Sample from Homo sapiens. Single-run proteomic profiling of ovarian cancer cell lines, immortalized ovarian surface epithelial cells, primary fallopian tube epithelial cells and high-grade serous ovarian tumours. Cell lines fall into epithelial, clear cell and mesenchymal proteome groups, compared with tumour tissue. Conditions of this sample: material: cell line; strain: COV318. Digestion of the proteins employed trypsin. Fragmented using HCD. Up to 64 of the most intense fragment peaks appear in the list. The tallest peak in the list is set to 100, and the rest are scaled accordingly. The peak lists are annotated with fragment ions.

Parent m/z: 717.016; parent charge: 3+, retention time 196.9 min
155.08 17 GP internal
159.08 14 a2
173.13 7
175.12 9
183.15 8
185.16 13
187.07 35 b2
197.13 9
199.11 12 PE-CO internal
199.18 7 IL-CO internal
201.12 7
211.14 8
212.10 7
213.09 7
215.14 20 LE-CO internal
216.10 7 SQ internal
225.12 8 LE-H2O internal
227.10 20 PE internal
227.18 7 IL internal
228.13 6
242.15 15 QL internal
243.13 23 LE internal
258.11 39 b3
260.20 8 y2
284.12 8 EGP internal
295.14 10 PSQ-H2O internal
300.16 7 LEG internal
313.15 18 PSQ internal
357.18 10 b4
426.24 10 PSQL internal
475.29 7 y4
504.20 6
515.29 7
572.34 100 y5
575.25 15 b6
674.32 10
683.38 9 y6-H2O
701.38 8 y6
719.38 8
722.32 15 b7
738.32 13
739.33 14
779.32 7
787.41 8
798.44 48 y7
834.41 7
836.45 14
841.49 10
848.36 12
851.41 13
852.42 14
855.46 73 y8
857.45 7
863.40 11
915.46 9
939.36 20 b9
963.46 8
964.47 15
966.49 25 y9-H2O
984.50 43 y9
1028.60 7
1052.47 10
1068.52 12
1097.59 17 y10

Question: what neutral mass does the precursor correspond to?
2148.026 Da; that is (m/z − 1.00728) times 3.

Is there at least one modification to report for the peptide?
Yes, the peptide bears oxidation on M5 and carbamidomethylation on C9.

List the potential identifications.
DAAVM[Oxidation]AFGC[Carbamidomethyl]ILEGPEPSQLK, probability 0.99

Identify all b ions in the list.
b2, b3, b4, b6, b7 and b9.